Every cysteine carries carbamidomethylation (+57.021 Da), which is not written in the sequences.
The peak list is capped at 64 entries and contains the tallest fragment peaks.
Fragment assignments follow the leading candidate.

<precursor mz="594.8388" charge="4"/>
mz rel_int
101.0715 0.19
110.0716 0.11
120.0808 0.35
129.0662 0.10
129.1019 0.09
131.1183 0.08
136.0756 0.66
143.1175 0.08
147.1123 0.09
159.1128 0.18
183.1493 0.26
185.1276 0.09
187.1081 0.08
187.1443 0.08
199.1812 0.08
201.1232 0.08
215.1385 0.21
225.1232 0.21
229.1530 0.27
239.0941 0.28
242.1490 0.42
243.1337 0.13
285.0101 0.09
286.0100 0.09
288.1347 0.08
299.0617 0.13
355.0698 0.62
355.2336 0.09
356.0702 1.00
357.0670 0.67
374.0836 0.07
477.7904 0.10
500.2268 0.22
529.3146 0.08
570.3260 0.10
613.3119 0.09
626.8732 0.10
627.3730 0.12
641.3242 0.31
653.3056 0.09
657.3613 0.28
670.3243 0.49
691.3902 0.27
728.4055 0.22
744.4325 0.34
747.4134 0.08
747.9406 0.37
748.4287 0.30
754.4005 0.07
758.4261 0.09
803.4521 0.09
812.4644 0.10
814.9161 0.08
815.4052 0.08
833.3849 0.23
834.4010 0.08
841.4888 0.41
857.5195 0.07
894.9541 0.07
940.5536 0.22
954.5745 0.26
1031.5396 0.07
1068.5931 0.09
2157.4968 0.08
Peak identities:
| m/z | ion |
|---|---|
| 101.0715 | imm(Q) |
| 129.1019 | y1-18 |
| 147.1123 | y1 |
| 225.1232 | b2-17 |
| 242.1490 | b2 |
| 355.2336 | b3 |
| 529.3146 | y4 |
| 570.3260 | y10(2+) |
| 626.8732 | y11(2+) |
| 627.3730 | y11(2+) isotope |
| 641.3242 | b6 |
| 657.3613 | y5 |
| 691.3902 | y12(2+) |
| 728.4055 | y6 |
| 747.9406 | y13(2+) |
| 754.4005 | b7 |
| 803.4521 | y14-17(2+) |
| 841.4888 | y7 |
| 940.5536 | y8 |
Top hit: LQLN[Deamidated]GNLQLELAQVLAQERPK
Estimated probability: 75%
Alternative assignments: LQLNGN[Deamidated]LQLELAQVLAQERPK 20%
Too few site-determining ions to place the modification firmly.

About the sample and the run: Material from Homo sapiens was analysed. Sample conditions: material: prostate tissue, FFPE radical prostatectomy; extract: whole cell protein extract, FASP digest; method: super-SILAC spike-in, SAX fractionation, Q Exactive. Digestion: trypsin. The method of fragmentation was HCD.